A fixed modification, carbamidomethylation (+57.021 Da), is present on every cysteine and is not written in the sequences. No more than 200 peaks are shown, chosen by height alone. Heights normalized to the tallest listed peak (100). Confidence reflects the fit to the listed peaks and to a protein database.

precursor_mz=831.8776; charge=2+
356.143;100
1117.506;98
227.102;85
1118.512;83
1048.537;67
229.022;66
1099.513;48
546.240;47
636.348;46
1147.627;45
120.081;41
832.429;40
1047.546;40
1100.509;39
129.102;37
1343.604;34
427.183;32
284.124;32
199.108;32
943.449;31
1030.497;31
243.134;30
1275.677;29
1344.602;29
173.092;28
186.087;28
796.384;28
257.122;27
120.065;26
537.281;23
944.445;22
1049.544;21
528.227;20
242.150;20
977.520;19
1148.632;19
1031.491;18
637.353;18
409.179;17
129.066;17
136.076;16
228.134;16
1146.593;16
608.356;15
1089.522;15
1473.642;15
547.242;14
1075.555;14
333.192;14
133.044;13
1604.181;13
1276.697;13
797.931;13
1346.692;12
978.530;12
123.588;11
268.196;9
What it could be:
1. KGFGFVCFSSPEEAT - near certain, 99%
Mods: only the fixed ones | Elemental formula: C75H107N17O24S | Precursor mass error: +0.7 ppm | Cleavages seen: 8 of 14 | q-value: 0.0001
Assignments: 356.14 -> int. PEE, 1117.51 -> b_10, 1118.51 -> b_10+i, 1099.51 -> b_10-H2O, 546.24 -> y_5, 636.35 -> b_6, 120.08 -> immonium F, 1100.51 -> b_10-H2O+i, 1343.60 -> b_12, 427.18 -> int. PEEA, 943.45 -> b_8, 1344.60 -> b_12+i, 173.09 -> y_2-H2O, 796.38 -> b_7, 120.07 -> y_1, 537.28 -> b_5, 944.45 -> b_8+i, 528.23 -> y_5-H2O, 637.35 -> b_6+i, 608.36 -> a_6, 1089.52 -> a_10, 547.24 -> y_5+i, 333.19 -> b_3, 133.04 -> immonium C(cam)

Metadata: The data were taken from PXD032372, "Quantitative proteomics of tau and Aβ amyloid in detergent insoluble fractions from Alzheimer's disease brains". Taxonomy: Homo sapiens. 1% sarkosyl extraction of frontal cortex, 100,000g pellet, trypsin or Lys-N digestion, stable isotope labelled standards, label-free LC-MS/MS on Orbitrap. Sample details: material: frontal cortex; clinical group: Alzheimer's disease. Enzymatic digestion was performed using Lys-N. MS instrument: Orbitrap Eclipse | fragmentation: HCD.